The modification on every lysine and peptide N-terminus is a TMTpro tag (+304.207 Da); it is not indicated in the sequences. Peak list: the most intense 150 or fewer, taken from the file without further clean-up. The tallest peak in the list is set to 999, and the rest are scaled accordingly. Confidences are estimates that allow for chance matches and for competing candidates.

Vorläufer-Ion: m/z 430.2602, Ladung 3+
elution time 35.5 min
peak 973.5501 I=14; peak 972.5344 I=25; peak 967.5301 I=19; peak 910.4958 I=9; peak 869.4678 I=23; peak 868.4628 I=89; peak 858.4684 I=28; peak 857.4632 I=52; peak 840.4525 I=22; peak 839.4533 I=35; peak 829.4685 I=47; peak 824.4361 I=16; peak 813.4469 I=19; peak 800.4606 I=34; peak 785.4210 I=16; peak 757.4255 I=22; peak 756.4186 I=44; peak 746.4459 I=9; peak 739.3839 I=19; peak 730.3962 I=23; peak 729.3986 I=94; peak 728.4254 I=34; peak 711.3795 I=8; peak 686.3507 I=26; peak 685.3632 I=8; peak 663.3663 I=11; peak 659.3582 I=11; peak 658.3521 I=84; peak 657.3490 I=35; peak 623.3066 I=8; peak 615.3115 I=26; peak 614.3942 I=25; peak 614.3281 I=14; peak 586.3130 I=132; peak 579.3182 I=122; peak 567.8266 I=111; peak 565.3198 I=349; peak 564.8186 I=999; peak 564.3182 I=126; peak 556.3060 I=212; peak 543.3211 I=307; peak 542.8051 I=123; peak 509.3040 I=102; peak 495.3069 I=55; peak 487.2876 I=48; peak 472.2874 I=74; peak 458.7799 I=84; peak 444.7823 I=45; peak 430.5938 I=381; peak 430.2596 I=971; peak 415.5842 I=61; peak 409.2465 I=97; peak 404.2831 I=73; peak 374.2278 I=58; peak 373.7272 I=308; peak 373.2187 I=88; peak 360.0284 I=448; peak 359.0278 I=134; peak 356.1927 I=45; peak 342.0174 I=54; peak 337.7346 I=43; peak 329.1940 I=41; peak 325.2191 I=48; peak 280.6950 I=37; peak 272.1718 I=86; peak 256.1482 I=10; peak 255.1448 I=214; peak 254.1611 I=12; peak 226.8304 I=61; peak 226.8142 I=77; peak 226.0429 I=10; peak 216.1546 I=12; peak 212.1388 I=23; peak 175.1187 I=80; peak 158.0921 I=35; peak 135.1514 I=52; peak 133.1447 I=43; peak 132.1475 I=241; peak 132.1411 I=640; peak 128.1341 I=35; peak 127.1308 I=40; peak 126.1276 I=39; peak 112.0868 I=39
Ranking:
  VRADAVTPR | near certain, 99%
Modified residues: only the fixed ones
Molecular formula: C49[13C]7H98N16[15N]2O16
Calculated monoisotopic mass: 1287.7584 Da
Bond coverage: 8 of 8
From protein: Uncharacterized protein (Bd2436, Q6MKF8)
Residues: 264-272
Organism: Bdellovibrio bacteriovorus
Order not fixed by the main ion series: none
Interpreted peaks: [(112.0868, "imm. R-NH3"), (126.1276, "reporter"), (127.1308, "reporter"), (128.1341, "reporter"), (132.1411, "reporter"), (132.1475, "reporter"), (133.1447, "reporter"), (135.1514, "reporter"), (158.0921, "y1-NH3"), (175.1187, "y1"), (254.1611, "y2-H2O"), (255.1448, "y2-NH3"), (256.1482, "y2-NH3 isotope"), (272.1718, "y2"), (280.6950, "b2²⁺"), (356.1927, "y3-NH3"), (373.2187, "y3"), (373.7272, "b4²⁺"), (374.2278, "b4²⁺ isotope"), (404.2831, "b1"), (409.2465, "b5²⁺"), (430.2596, "parent³⁺"), (430.5938, "parent³⁺ isotope"), (458.7799, "b6²⁺"), (472.2874, "y4"), (509.3040, "b7²⁺"), (543.3211, "y5"), (614.3942, "b3-NH3"), (658.3521, "y6"), (659.3582, "y6 isotope"), (711.3795, "y7-H2O"), (746.4459, "b4"), (800.4606, "b5-NH3"), (868.4628, "y8-NH3"), (869.4678, "y8-NH3 isotope")]

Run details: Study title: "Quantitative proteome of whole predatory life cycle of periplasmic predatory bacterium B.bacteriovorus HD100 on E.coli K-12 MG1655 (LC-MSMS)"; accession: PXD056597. The specimen is from Bdellovibrio bacteriovorus HD100. The sample: strain: HD100 and K-12 MG1655; material: cell pellet; genotype: wild type; medium: Ca/HEPES buffer. Enzyme: trypsin. Measured on Orbitrap Fusion Lumos.